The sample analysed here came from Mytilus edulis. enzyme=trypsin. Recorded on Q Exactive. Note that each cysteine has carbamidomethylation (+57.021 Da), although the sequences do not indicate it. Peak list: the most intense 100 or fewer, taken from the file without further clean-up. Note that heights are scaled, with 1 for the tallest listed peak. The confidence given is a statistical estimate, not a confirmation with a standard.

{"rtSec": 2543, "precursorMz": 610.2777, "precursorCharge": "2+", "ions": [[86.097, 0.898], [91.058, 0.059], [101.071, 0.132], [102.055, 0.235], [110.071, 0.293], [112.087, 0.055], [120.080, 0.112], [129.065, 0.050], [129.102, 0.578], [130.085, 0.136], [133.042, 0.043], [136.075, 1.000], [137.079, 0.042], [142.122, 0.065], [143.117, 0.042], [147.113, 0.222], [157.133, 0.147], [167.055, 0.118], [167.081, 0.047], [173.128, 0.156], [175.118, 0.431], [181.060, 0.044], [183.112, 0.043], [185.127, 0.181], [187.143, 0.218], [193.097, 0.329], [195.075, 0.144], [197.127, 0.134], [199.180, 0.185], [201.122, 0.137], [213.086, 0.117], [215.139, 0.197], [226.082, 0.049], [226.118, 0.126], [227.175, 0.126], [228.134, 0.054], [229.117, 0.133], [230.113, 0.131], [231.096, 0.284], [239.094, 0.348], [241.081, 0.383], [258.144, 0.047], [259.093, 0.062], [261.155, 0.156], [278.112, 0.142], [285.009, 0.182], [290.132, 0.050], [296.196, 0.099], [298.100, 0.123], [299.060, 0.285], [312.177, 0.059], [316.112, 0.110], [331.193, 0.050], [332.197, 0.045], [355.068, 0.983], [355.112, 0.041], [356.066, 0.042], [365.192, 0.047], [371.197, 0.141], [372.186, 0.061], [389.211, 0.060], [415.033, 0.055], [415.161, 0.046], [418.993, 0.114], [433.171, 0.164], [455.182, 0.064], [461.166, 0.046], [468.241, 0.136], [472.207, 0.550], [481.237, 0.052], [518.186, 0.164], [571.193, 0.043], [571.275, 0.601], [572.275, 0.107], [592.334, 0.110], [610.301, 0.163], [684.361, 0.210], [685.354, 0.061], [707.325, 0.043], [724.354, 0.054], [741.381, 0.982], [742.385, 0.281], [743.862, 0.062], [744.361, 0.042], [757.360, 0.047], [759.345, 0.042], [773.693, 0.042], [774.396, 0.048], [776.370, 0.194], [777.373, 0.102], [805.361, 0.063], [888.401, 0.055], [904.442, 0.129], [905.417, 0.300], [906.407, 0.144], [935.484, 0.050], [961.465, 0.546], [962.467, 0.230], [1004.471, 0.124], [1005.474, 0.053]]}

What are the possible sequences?
1. EEGYGLVCHR, 99%

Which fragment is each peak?
imm(Y): 136.075
y6: 741.381
imm(L/I): 86.097
y4: 571.275
y3: 472.207
y8: 961.465
y1: 175.118
b2-H2O: 241.081
imm(H): 110.071
a2: 231.096
y6 13C: 742.385
a1: 102.055
y8 13C: 962.467
y5: 684.361
b5-H2O: 518.186
internal GYG: 278.112
y6^2+: 371.197
y7: 904.442
b3-H2O: 298.100
b3: 316.112
y4 13C: 572.275
y3-NH3: 455.182
b2: 259.093
y2: 312.177
imm(R-NH3): 112.087
y6-NH3: 724.354
y8^2+: 481.237
b4-H2O: 461.166
imm(C(cam)): 133.042
imm(Y) 13C: 137.079

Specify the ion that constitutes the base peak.
The ion imm(Y) accounts for m/z 136.075: the immonium ion of tyrosine.